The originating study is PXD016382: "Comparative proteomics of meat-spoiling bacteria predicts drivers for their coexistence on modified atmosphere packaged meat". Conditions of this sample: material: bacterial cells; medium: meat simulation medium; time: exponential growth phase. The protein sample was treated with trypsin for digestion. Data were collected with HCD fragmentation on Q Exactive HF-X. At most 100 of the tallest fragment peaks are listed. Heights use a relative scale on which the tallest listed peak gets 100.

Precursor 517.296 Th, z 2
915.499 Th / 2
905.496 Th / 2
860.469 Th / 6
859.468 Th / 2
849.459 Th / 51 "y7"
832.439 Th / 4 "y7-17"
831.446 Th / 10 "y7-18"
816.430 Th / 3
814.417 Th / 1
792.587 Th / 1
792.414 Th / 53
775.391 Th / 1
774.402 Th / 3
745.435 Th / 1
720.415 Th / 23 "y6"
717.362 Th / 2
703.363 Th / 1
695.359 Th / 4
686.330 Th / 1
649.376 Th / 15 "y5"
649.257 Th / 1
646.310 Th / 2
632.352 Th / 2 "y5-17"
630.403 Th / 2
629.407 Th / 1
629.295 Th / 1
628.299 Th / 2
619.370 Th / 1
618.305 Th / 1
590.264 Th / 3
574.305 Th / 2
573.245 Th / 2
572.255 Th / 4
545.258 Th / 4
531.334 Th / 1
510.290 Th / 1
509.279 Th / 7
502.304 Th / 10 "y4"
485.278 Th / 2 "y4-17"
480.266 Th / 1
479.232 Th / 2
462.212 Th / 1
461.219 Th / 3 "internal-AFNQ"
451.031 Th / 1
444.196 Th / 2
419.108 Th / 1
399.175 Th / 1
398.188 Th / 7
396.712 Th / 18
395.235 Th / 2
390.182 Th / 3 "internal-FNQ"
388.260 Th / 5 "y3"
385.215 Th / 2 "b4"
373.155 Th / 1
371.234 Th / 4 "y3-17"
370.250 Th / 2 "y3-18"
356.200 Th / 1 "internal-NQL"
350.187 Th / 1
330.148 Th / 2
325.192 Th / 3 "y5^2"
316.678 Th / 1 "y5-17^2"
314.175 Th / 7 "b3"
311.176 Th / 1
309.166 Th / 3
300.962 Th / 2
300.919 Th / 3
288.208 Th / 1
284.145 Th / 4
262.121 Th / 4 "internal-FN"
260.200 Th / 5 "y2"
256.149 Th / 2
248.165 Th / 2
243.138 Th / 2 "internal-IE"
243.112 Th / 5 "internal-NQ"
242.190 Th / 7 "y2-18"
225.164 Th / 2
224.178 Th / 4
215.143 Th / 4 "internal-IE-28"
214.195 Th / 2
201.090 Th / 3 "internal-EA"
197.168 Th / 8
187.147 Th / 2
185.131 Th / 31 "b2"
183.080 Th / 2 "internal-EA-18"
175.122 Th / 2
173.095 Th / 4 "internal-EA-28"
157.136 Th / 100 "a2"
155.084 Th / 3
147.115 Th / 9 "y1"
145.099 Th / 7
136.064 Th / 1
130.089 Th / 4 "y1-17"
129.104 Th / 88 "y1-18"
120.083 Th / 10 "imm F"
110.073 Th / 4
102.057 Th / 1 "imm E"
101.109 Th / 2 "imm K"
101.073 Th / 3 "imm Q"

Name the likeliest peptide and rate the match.
AIEAFNQLK
Confidence: 99%

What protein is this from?
Uncharacterized protein (ypiA, A0A2X0QDF5, Brochothrix thermosphacta), residues 226 to 234; it is shared, with other genes numbering 1.

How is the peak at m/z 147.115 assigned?
Peak m/z 147.115 -> y1: the last residue (K), charge 1+.

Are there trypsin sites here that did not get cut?
Zero missed sites.